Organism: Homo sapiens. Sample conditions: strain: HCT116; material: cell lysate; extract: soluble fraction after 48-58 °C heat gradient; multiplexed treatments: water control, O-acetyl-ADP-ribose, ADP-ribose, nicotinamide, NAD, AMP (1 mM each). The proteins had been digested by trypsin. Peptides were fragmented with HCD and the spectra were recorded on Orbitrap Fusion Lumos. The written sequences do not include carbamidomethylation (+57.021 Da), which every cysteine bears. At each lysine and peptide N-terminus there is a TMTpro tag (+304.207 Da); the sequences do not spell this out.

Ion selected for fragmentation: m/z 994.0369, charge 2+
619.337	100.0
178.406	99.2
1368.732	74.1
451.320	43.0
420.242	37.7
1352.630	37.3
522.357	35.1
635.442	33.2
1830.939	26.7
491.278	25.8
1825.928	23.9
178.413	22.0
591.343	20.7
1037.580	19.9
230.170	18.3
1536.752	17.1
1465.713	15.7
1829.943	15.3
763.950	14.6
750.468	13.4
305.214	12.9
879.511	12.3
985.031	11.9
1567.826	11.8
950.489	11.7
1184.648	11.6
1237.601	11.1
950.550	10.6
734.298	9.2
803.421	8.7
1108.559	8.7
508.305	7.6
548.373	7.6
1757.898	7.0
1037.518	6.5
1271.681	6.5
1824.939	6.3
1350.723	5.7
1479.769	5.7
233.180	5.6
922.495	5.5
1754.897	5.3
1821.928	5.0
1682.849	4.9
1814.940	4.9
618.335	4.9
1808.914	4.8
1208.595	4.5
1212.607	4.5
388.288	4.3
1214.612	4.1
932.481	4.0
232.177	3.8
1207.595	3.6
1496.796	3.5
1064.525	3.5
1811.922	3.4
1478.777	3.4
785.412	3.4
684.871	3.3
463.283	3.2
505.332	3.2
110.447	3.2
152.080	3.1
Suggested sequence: DAQPSFSAEDIAK (99%)
Modifications: only the fixed ones
Elemental formula: C75[13C]14H141N17[15N]4O29
Calculated mass: 1986.0555 Da
Error: +1.9 ppm
Bonds covered: 12 of 12
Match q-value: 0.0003
Protein: DNA replication licensing factor MCM3 (MCM3, P25205)
Position in protein: 271-283
Protein's organism: Homo sapiens
Observed mass: 1986.059 Da
Peak identities: 305.21 -> tag ion | 420.24 -> b1 | 451.32 -> y1 | 463.28 -> a2 | 491.28 -> b2 | 505.33 -> y2-17 | 522.36 -> y2 | 591.34 -> a3 | 619.34 -> b3 | 635.44 -> y3 | 684.87 -> y10^2 | 750.47 -> y4 | 785.41 -> b5-18 | 803.42 -> b5 | 879.51 -> y5 | 922.50 -> a6 | 932.48 -> b6-18 | 950.49 -> b6 | 950.55 -> y6 | 985.03 -> prec-18^2 | 1037.52 -> b7 | 1037.58 -> y7 | 1108.56 -> b8 | 1184.65 -> y8 | 1237.60 -> b9 | 1271.68 -> y9 | 1350.72 -> y10-18 | 1352.63 -> b10 | 1368.73 -> y10 | 1465.71 -> b11 | 1478.78 -> y11-18 | 1479.77 -> y11-17 | 1496.80 -> y11 | 1536.75 -> b12 | 1567.83 -> y12